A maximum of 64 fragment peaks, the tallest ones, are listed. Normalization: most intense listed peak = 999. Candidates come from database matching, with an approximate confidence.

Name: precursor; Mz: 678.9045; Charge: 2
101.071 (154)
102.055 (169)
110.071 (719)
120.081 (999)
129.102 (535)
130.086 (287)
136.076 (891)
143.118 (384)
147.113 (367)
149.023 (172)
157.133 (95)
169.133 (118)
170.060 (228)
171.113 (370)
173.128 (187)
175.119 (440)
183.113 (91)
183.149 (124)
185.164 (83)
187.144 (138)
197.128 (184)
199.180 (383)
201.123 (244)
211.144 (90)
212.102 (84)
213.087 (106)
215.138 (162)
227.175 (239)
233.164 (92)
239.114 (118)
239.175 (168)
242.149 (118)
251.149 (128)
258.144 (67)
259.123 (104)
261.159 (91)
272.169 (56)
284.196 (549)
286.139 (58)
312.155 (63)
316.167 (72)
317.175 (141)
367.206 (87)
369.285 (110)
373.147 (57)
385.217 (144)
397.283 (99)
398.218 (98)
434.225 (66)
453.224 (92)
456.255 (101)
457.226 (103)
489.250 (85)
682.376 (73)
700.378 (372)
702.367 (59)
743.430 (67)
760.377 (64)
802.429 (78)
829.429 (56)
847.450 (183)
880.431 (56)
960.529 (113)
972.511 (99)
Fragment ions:
110.07: imm. H
120.08: imm. F
129.10: y1-H2O
130.09: y1-NH3
143.12: a2
147.11: y1
171.11: b2
199.18: int(LI-CO)
227.18: int(LI)
233.16: int(LF-CO)
239.11: int(HT)
261.16: int(LF)
284.20: b3
316.17: int(PFA)
367.21: y3-H2O
369.29: a4
385.22: y3
397.28: b4
453.22: int(PFAH)
456.26: y4
700.38: y6
829.43: y7-H2O
847.45: y7
960.53: y8
Ranking:
1. IGLILFPFAHTK, firm
Modifications: none | Elemental formula: C68H105N15O14 | Calculated monoisotopic mass: 1355.7965 Da | Mass error: -1.5 ppm | Share of listed intensity explained: 54% | Backbone bonds with an ion: 8 of 11 | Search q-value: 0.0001 | Protein: Protein YIF1 (A0A3Q0KDC4) | Position in protein: 97-108 | Neutral mass: 1355.794 Da | Residues whose order the peaks leave open: I1-G2, P7-F8, H10-T11

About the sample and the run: The origin of the sample is Schistosoma mansoni. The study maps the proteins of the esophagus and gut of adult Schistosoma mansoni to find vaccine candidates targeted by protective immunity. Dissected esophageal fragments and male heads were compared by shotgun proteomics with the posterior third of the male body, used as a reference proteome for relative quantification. Recorded for this sample: material: male head; time: adult, 45 days after mouse infection; sex: male. Proteolytic enzyme: trypsin.